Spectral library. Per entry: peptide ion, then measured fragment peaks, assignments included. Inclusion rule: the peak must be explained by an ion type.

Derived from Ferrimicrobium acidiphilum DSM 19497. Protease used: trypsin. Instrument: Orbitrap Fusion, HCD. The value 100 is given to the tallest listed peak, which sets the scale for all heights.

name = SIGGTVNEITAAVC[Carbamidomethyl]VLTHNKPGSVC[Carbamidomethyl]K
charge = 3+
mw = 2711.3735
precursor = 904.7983
| mass/charge | abundance [%] | label |
| ----- | ----- | ----- |
| 173.129 | 33 | a_2+ |
| 201.124 | 11 | b_2+ |
| 297.157 | 5 | b_4-H2O+ |
| 398.206 | 6 | b_5-H2O+ |
| 497.273 | 7 | b_6-H2O+ |
| 647.320 | 10 | y_6+ |
| 799.917 | 4 | y_14++ |
| 835.433 | 7 | y_15++ |
| 870.949 | 12 | y_16++ |
| 898.799 | 6 | precursor-H2O+++ |
| 899.131 | 17 | precursor-NH3+++ |
| 921.474 | 37 | y_17++ |
| 978.017 | 27 | y_18++ |
| 978.517 | 36 | y_18++ isotope |
| 1026.513 | 4 | y_9+ |
| 1042.537 | 21 | y_19++ |
| 1091.050 | 5 | y_20-NH3++ |
| 1091.550 | 8 | y_20-NH3++ isotope |
| 1099.559 | 60 | y_20++ |
| 1127.563 | 6 | y_10+ |
| 1145.082 | 5 | b_23-H2O++ |
| 1149.093 | 27 | y_21++ |
| 1199.614 | 8 | y_22++ |
| 1200.117 | 18 | y_22++ isotope |
| 1228.129 | 6 | y_23++ |
| 1228.628 | 13 | y_23++ isotope |
| 1240.652 | 5 | y_11+ |
| 1247.632 | 9 | y_24-H2O++ |
| 1248.131 | 17 | y_24-NH3++ |
| 1256.637 | 54 | y_24++ |
| 1257.139 | 100 | y_24++ isotope |
| 1499.754 | 5 | y_13+ |
$$$$
Posterior probability: 99%

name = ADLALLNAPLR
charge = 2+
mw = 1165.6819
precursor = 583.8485
| mass/charge | abundance [%] | label |
| ----- | ----- | ----- |
| 157.134 | 4 | internal-LA-CO |
| 175.118 | 4 | y_1+ |
| 185.128 | 6 | internal-LA |
| 187.071 | 3 | b_2+ |
| 298.211 | 6 | internal-LAL |
| 300.155 | 45 | b_3+ |
| 343.197 | 8 | a_4+ |
| 353.179 | 5 | b_4-H2O+ |
| 371.192 | 30 | b_4+ |
| 385.255 | 23 | y_3+ |
| 398.756 | 3 | y_7++ |
| 413.238 | 9 | internal-DLAL |
| 456.289 | 26 | y_4+ |
| 466.264 | 3 | b_5-H2O+ |
| 484.277 | 19 | b_5+ |
| 490.815 | 4 | y_9++ |
| 570.336 | 71 | y_5+ |
| 666.398 | 3 | y_6-NH3+ |
| 683.420 | 100 | y_6+ |
| 796.505 | 88 | y_7+ |
| 867.541 | 60 | y_8+ |
| 980.628 | 7 | y_9+ |
$$$$
Posterior probability: 99%